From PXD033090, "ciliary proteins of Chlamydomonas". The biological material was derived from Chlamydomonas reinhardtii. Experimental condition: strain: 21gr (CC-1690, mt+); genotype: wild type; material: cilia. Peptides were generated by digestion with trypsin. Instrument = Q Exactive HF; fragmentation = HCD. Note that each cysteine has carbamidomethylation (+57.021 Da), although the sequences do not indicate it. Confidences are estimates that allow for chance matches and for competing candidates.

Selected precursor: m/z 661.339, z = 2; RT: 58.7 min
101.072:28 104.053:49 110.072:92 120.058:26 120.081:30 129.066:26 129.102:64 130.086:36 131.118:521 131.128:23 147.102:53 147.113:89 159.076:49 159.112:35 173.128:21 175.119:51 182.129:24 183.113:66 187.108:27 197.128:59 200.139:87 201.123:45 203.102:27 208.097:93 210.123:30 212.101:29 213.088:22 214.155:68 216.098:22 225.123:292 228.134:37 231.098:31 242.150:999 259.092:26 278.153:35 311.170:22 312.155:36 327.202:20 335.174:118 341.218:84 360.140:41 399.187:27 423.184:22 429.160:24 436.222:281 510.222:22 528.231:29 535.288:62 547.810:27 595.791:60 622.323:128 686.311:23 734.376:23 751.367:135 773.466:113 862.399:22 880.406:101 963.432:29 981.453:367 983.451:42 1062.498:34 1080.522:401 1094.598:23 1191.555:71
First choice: LQVTEESVTGMK
How sure: 0.99
Modifications: none | Monoisotopic mass: 1320.6595 Da | Bond coverage: 10 of 11
Peak labels:
147.113: y1+
278.153: y2+
335.174: y3+
436.222: y4+
535.288: y5+
622.323: y6+
751.367: y7+
880.406: y8+
981.453: y9+
1080.522: y10+
242.150: b2+
341.218: b3+
129.102: y1-H2O+
130.086: y1-NH3+
862.399: y8-H2O+
1191.555: y11-NH3+
595.791: y11-H2O++
225.123: b2-NH3+
214.155: a2+
159.076: int TG
159.112: int SV-CO
173.128: int VT-CO
183.113: int VT-H2O
187.108: int SV
200.139: int QV-CO
201.123: int VT
203.102: int TE-CO
213.088: int TE-H2O
228.134: int QV
231.098: int TE
259.092: int EE
360.140: int TEE
101.072: immonium Q
104.053: immonium M